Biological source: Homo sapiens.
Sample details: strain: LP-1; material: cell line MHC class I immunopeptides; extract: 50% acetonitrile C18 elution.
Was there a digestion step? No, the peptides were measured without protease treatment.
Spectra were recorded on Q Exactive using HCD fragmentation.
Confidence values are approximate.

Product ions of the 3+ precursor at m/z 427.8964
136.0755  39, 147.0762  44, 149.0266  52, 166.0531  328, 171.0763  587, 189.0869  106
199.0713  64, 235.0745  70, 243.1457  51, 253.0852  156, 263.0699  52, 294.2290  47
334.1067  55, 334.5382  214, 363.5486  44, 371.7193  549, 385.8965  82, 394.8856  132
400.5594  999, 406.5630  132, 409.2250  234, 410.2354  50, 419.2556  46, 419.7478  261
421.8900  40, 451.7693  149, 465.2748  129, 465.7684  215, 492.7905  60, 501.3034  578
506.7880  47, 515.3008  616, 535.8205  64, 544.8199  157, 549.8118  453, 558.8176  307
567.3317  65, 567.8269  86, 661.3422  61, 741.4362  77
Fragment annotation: y1 166.05; y2 253.09; b5 661.34; b6^2+ 409.23; b7^2+ 465.77; b8^2+ 515.30; b9^2+ 558.82; y2-CH4SO 189.09; y2-H2O 235.07; b8-NH3^2+ 506.79; b9-H2O^2+ 549.81; precursor-CH4SO^3+ 406.56; precursor-H2O^3+ 421.89
Potential peptides:
#1 NRFKDRIVSM[Oxidation], 0.99
PTMs: oxidation on M10
Molecular formula: C54H92N18O16S
Calculated mass: 1280.6659 Da
Precursor mass error: +1.1 ppm
Share of listed intensity explained: 37%
Cleavages seen: 5 of 9
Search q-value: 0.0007
From protein: Cohesin subunit SA-1 (STAG1, Q8WVM7)
Location: 372-381
Protein's organism: Homo sapiens
Measured neutral mass: 1280.667 Da